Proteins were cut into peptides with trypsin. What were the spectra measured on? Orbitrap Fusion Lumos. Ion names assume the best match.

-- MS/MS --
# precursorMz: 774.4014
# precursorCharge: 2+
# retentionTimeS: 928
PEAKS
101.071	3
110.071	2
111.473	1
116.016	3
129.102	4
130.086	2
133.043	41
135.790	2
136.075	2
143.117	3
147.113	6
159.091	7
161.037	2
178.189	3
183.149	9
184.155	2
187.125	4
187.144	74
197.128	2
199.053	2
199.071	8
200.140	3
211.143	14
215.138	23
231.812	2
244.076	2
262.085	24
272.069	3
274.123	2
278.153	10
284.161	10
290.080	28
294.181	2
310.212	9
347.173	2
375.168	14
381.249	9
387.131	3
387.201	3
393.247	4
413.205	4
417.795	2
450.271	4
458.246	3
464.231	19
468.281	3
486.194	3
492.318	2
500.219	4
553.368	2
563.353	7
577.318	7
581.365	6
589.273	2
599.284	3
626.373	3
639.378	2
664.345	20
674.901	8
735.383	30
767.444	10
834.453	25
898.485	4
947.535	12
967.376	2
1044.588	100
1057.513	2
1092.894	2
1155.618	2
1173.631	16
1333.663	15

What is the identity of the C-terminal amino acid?
It is lysine (K).

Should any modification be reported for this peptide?
Yes, the peptide bears carbamidomethylation on C3.

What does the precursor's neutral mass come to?
Subtract 1.00728 from the m/z and multiply the result by 2: 1546.788 Da.

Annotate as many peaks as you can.
y1-H2O	129.102
y1-NH3	130.086
C(cam) immonium	133.043
y1	147.113
W immonium	159.091
int(PL-CO)	183.149
a2	187.144
b2-H2O	197.128
int(PL)	211.143
b2	215.138
int(C(cam)E-CO)	262.085
int(C(cam)E-H2O)	272.069
int(LC(cam))	274.123
y2	278.153
int(C(cam)E)	290.080
int(PLV)	310.212
a3	347.173
b3	375.168
int(PLVA)	381.249
int(C(cam)EP)	387.131
int(SLW)	387.201
y3	464.231
int(PLVAS)	468.281
int(LC(cam)EP)	500.219
y4	577.318
int(PLVASL)	581.365
y5	664.345
y6	735.383
y7	834.453
y8	947.535
y9	1044.588
y10-H2O	1155.618
y10	1173.631
y11	1333.663

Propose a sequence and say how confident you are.
TLC(cam)EPLVASLWMK, 99%

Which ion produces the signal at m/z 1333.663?
That peak, m/z 1333.663, is y11: the last 11 residues (CEPLVASLWMK), charge 1+.

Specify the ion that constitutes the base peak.
That's y9 at m/z 1044.588, in other words the last 9 residues (PLVASLWMK), charge 1+.

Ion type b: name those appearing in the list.
b2 and b3.

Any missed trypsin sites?
Missed cleavages: none.